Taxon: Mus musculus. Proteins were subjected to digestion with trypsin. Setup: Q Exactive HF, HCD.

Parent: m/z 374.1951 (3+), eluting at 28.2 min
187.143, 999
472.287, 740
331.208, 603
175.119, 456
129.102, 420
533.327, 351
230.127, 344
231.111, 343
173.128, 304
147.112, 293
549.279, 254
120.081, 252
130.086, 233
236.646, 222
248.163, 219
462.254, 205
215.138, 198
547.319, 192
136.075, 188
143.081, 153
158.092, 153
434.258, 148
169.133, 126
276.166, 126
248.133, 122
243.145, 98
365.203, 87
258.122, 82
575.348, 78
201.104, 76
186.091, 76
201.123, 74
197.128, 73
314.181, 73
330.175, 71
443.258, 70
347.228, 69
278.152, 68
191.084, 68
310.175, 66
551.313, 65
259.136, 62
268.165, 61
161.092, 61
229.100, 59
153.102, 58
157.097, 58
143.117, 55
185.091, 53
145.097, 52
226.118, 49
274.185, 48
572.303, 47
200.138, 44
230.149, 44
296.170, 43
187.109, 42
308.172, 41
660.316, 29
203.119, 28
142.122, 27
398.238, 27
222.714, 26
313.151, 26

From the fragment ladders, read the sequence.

The precursor is at m/z 374.1951, its charge is 3+, and its neutral mass is 1119.563 Da.

y ladder, read from the C-terminal end, beginning with water plus a proton (19.018):
y1 175.119: +156.101 = R
y2 274.185: +99.066 = V
y3 331.208: +57.023 = G
y4 462.254: +131.046 = M
y5 549.279: +87.025 = S
Intact peptide (MH+) less the final y ion: 571.29 = a gap, left open

We read the b series from the N-terminus, starting from a proton (1.007):
b2 243.145: +242.138 = tentatively E + L/I, or K + N, order unknown
b3 330.175: +87.030 = S
b4 443.258: +113.083 = L/I
b5 572.303: +129.045 = E

So far the sequence reads (242.138 Da)SLESMGVR, with masses in place of the unread parts. Read L as L or I.

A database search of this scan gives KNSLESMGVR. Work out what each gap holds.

- KN: calculated 242.138, observed 242.138
The whole peptide comes to 1119.571 Da, against 1119.563 measured.

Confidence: 99%
Peaks accounted for:
* 175.12 = y1
* 274.19 = y2
* 331.21 = y3
* 462.25 = y4
* 549.28 = y5
* 243.15 = b2
* 330.18 = b3
* 443.26 = b4
* 572.30 = b5
* 158.09 = y1-NH3
* 314.18 = y3-NH3
* 660.32 = y6-H2O
* 226.12 = b2-NH3
* 313.15 = b3-NH3